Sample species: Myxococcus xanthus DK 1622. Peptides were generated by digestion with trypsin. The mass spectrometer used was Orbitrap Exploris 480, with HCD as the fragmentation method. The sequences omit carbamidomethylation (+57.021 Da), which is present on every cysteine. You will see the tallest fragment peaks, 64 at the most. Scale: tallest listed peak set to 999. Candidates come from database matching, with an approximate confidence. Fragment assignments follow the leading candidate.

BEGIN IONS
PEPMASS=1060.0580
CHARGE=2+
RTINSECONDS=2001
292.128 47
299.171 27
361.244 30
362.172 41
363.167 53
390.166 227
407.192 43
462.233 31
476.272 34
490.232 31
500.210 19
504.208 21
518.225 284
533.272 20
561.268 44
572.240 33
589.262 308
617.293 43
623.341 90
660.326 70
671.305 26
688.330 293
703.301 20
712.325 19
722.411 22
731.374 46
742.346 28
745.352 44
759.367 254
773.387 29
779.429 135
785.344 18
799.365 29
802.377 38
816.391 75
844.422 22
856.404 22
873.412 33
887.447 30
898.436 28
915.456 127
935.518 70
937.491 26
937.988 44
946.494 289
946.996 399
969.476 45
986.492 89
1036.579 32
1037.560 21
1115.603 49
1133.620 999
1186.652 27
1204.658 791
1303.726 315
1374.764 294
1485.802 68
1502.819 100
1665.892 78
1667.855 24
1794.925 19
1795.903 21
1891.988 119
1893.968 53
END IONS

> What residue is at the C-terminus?
The residue is lysine (K).

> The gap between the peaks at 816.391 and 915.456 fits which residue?
Delta = 99.065; match: valine (V) (residue mass 99.068).

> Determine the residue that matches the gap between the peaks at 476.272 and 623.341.
For a gap of 147.069, the match is phenylalanine (F), with residue mass 147.068.

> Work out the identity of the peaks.
y3 +TLK (361.24), y4 +D (476.27), y5 +F (623.34), y6 +V (722.41), y7 +G (779.43), y9 +GV (935.52), y11 +PT (1133.62), y12 +A (1204.66), y13 +V (1303.73), y14 +A (1374.76), y15 +Q (1502.82), y16 +Y (1665.89), y17 +E (1794.93), y18 +P (1891.99), y18++ (946.49), b5 (617.29), b6 +Q (745.35), b7 +A (816.39), b8 +V (915.46), b9 +A (986.49), y11-H2O (1115.60), y12-H2O (1186.65), y15-NH3 (1485.80), y18-H2O++ (937.49), y18-NH3++ (937.99), b7-NH3 (799.37), b8-NH3 (898.44), b9-NH3 (969.48), YQ internal (292.13), QAV internal (299.17), VFD internal (362.17), YQA internal (363.17), PEY internal (390.17), YQAV internal (462.23), PEYQ internal (518.23), PEYQA internal (589.26), PEYQAV internal (688.33), y18++ M+1 (947.00)

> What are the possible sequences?
NIPEYQAVAPTGVGVFDTLK
Confidence in the match: 0.99

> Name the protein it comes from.
Mutual gliding-motility protein MglA (mglA, Q1DB04), residues 162 to 181.

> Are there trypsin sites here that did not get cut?
Zero.

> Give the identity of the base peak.
The ion y11 accounts for m/z 1133.620: the last 11 residues (PTGVGVFDTLK), charge 1+.